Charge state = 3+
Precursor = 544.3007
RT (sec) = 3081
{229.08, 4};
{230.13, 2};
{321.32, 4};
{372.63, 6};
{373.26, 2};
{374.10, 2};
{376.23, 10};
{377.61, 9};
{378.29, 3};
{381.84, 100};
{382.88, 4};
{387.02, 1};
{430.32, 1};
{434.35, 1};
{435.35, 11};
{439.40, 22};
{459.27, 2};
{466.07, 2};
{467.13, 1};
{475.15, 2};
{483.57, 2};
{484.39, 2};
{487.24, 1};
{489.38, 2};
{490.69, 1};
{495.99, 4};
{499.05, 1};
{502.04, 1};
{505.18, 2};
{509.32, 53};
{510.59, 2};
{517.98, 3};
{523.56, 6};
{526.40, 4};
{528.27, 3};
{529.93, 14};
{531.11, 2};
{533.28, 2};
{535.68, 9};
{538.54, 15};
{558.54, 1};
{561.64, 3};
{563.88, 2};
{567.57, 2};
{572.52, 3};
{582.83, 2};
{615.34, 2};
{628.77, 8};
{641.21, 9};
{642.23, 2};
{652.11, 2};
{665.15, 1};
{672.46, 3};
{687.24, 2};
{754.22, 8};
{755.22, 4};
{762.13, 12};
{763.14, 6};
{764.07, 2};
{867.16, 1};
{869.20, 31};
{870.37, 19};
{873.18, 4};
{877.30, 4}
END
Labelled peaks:
- 381.84: y4++
- 869.20: b7
- 439.40: y5++
- 870.37: b7 M+1
- 538.54: p-H2O+++
- 762.13: y4
- 435.35: b7++
- 376.23: y1
- 641.21: b5
- 377.61: b6++
- 754.22: b6
- 763.14: y4 M+1
- 755.22: b6 M+1
- 877.30: y5
- 528.27: b4
- 505.18: y2
- 642.23: b5 M+1
Leading candidate: (+229.16)-GSPGLLDPC(+57.02)EK(+229.16) - very high, 99%
Chemical formula: C65[13C]8H121N15[15N]2O22S
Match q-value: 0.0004
Species: Mus musculus
Order not shown by the fragments: G1-G4, P8-C9

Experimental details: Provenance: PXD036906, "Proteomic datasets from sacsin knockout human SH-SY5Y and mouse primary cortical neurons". Material from Mus musculus was analysed. The protease here was trypsin. The spectra were recorded with CID fragmentation. Fragment m/z values are accurate only to about 0.5.